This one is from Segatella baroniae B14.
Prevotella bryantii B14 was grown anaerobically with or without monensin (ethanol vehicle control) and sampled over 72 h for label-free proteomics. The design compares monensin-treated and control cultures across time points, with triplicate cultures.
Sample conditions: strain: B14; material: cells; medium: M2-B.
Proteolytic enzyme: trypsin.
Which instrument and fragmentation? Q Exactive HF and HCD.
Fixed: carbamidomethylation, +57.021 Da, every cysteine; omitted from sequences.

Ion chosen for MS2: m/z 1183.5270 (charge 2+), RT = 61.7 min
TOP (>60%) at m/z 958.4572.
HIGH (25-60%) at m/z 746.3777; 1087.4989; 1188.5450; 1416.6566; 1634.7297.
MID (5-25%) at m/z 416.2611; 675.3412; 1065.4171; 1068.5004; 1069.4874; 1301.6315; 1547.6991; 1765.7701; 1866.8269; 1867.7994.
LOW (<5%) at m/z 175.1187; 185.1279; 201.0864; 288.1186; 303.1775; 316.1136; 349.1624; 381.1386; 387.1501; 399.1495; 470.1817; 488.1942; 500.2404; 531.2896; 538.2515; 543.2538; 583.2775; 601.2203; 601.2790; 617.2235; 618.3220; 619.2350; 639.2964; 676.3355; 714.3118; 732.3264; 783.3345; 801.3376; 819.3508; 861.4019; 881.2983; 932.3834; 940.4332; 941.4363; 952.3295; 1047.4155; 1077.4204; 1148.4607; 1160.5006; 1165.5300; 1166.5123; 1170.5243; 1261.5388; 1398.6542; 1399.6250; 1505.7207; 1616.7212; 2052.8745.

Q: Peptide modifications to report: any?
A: No, there is none to report.

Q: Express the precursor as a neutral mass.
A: Neutral mass = 2 × (m/z − 1.00728) = 2365.039 Da.

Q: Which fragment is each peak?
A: 175.12 (y1 +R); 303.18 (y2 +Q); 416.26 (y3 +L); 531.29 (y4 +D); 618.32 (y5 +S); 675.34 (y6 +G); 746.38 (y7 +A); 861.40 (y8 +D); 958.46 (y9 +P); 1087.50 (y10 +E); 1188.55 (y11 +T); 1301.63 (y12 +L); 1416.66 (y13 +D); 1547.70 (y14 +M); 1634.73 (y15 +S); 1765.77 (y16 +M); 1866.83 (y17 +T); 2052.87 (y19 +GE); 185.13 (b2 +IA); 601.28 (b6); 732.33 (b7 +M); 819.35 (b8 +S); 1065.42 (b10 +MD); 941.44 (y9-17); 1069.49 (y10-18); 1398.65 (y13-18); 1399.63 (y13-17); 1616.72 (y15-18); 714.31 (b7-18); 801.34 (b8-18); 932.38 (b9-18); 1047.42 (b10-18); 1160.50 (b11-18); 1261.54 (b12-18); 201.09 (AE internal); 288.12 (GET internal); 316.11 (EGE internal); 387.15 (AEGE internal)

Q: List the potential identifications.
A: IAEGETMSMDLTEPDAGSDLQR
Match probability: 0.99

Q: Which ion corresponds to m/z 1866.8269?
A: Identity of m/z 1866.8269: y17 - the last 17 residues (TMSMDLTEPDAGSDLQR), charge 1+.

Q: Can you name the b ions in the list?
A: b2, b6, b7, b8 and b10.

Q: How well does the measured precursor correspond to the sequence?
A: The m/z calculates to 1183.5280, so the error is -0.8 ppm.

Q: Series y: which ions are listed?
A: y1, y2, y3, y4, y5, y6, y7, y8, y9, y10, y11, y12, y13, y14, y15, y16, y17 and y19.